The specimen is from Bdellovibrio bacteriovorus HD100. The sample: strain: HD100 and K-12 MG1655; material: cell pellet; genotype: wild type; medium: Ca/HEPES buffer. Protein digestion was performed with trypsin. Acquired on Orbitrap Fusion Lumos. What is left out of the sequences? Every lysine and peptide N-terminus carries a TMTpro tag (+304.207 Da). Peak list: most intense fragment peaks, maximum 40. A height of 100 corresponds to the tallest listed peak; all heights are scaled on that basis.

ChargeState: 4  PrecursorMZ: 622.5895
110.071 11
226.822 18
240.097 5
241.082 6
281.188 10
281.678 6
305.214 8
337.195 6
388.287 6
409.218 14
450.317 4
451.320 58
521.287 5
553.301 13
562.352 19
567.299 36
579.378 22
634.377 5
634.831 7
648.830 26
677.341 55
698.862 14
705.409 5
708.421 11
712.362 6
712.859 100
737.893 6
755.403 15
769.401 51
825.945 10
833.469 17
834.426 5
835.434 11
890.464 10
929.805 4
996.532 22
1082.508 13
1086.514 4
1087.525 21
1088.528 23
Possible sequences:
#1 SELAQYHYGALLEEQK [very high]
Calculated mass: 2486.3302 Da
Explained intensity: 70%
Backbone bonds with an ion: 14 of 15
Precursor neutral mass: 2486.329 Da
Residues whose order the peaks leave open: S1-E2
What each peak is: imm. H = 110.071; y2-NH3^2 = 281.678; whole tag = 305.214; y1 = 451.320; b2 = 521.287; y2-NH3 = 562.352; b7^2 = 567.299; y2 = 579.378; b3 = 634.377; b8^2 = 648.830; b9^2 = 677.341; b4 = 705.409; y3 = 708.421; b10^2 = 712.859; y10-NH3^2 = 737.893; b11^2 = 769.401; b12^2 = 825.945; b5 = 833.469; b13^2 = 890.464; b6 = 996.532